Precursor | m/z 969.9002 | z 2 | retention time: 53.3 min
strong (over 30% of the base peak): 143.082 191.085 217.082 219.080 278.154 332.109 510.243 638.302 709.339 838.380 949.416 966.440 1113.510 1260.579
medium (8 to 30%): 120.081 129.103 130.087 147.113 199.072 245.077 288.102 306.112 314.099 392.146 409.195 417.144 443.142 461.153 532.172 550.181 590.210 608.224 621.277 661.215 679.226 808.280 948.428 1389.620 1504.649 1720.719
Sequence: SMSEDEFFQEAQTMMK
Match probability: 0.99
Modifications: none
Formula: C81H123N19O30S3
Protein: Cytoplasmic tyrosine-protein kinase BMX (BMX, P51813)
Residues: 451-466
Organism: Homo sapiens
Precursor neutral mass: 1937.786 Da
Order not fixed by the main ion series: S1-M2
Interpreted peaks: y9 = 1113.51, y8 = 966.44, y7 = 838.38, y6 = 709.34, y4 = 510.24, y10 = 1260.58, a2 = 191.09, b2 = 219.08, int SED = 332.11, y2 = 278.15, int SE = 217.08, y8-NH3 = 949.42, y5 = 638.30, int ED = 245.08, y3 = 409.20, y1 = 147.11, y12 = 1504.65, b6-H2O = 661.22, b3-H2O = 288.10, b3 = 306.11, int SEDE = 461.15, y11 = 1389.62, b5-H2O = 532.17, int DEF = 392.15, immonium F = 120.08, b4-H2O = 417.14, y5-NH3 = 621.28, b7-H2O = 808.28, b6 = 679.23, y1-H2O = 129.10, int SED-H2O = 314.10, y1-NH3 = 130.09, int SE-H2O = 199.07, y14 = 1720.72, b5 = 550.18, y8-H2O = 948.43

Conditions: The sample under study is from Homo sapiens. Dissociation method: HCD.